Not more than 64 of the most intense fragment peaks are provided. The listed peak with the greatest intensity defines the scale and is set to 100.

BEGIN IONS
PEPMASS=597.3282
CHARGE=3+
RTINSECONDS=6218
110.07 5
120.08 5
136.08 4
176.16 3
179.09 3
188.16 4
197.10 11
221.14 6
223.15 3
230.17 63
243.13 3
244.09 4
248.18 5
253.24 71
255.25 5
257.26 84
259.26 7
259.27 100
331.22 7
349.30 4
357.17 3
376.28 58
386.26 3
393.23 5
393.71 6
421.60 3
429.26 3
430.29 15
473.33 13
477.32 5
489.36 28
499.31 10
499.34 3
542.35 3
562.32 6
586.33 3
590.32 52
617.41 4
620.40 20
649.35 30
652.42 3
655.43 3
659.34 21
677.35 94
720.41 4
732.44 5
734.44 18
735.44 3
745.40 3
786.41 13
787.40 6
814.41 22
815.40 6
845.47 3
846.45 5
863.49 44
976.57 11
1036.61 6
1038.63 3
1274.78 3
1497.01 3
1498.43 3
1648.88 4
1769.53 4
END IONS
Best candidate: [+229.1629]-TVC[+57.0215]SHIENMIK[+229.1629]
Confidence: 99%
Modifications: a TMT 6/10/11-plex tag on the N-terminus, carbamidomethylation on C3 and a TMT 6/10/11-plex tag on K11 | Formula: C71[13C]8H134N18[15N]2O22S2 | Bond coverage: 10 of 10 | Protein: Large ribosomal subunit protein uL6 (MGAL_10B005528, A0A8B6D5A0) | Residues: 103-113 | Species: Mytilus galloprovincialis
Identified fragments: 230.17 = cleaved tag | 243.13 = int(IE) | 244.09 = int(EN) | 331.22 = b1 | 357.17 = int(IEN) | 376.28 = y1 | 430.29 = b2 | 489.36 = y2 | 562.32 = a3 | 590.32 = b3 | 620.40 = y3 | 649.35 = a4 | 659.34 = b4-H2O | 677.35 = b4 | 734.44 = y4 | 786.41 = a5 | 814.41 = b5 | 845.47 = y5-H2O | 846.45 = y5-NH3 | 863.49 = y5 | 976.57 = y6

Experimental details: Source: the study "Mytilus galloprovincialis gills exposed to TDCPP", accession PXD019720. The sample was prepared from Mytilus galloprovincialis. Recorded for this sample: run type: fraction series; material: gills; mixed conditions: control, solvent control (acetone) and TDCPP 10 µg/L at 7 and 28 days; extract: high pH reversed-phase peptide fraction; fraction: fraction 6. Protein cleavage by trypsin. The experiment used LTQ Orbitrap Elite as its mass spectrometer.